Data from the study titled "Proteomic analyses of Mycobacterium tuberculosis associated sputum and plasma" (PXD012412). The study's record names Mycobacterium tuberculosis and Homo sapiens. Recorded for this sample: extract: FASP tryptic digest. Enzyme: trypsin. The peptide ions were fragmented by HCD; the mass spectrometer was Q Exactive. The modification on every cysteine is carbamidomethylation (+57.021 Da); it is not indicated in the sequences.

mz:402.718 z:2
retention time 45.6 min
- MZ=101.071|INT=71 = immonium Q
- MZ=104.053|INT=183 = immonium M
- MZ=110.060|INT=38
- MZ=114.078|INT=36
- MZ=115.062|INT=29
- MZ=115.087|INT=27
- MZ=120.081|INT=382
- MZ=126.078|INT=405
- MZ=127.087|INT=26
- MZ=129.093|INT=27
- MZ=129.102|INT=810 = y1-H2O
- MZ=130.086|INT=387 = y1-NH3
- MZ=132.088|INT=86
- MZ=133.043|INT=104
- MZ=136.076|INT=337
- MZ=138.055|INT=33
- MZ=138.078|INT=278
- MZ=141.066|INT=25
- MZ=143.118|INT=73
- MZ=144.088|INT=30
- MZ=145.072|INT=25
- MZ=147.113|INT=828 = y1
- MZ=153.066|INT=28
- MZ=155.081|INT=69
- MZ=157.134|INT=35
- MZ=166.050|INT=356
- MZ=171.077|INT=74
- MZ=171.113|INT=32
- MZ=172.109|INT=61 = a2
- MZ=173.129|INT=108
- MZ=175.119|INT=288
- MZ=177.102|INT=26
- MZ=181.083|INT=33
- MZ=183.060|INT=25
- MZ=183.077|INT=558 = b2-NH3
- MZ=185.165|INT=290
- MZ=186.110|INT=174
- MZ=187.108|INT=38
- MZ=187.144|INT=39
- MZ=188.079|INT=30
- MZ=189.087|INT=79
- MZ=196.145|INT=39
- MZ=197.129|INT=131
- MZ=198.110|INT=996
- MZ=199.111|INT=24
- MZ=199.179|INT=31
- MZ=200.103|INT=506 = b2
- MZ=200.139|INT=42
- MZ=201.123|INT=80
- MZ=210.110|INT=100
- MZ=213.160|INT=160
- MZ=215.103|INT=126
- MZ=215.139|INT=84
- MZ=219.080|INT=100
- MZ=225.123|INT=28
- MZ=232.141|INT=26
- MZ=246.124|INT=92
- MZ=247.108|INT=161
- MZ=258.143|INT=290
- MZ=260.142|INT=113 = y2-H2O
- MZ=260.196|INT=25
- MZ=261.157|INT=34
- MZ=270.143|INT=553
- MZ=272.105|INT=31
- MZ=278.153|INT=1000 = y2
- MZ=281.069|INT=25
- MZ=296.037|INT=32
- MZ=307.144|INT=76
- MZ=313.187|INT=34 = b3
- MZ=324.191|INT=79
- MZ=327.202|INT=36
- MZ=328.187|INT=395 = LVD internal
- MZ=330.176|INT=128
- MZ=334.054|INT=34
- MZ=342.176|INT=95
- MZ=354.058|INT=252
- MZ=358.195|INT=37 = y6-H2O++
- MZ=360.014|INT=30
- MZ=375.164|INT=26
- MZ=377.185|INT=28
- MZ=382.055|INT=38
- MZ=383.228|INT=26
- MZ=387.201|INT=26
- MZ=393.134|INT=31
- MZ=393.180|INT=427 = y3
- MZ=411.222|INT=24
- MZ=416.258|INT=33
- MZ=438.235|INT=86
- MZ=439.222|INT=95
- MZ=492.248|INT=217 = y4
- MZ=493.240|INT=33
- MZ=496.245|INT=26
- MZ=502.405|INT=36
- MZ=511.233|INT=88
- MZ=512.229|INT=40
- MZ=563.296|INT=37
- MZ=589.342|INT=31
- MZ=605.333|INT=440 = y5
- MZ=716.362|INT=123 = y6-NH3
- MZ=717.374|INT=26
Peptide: AQLVDMK
Posterior probability: 99%
Molecular formula: C34H61N9O11S | Theoretical neutral mass: 803.4211 Da | Intensity explained: 43% | Backbone bonds with an ion: 5 of 6 | From protein: Fibrinogen alpha chain (FGA, P02671) | Location: 161-167 | Taxon: Homo sapiens | Residues the ladder does not order: A1-Q2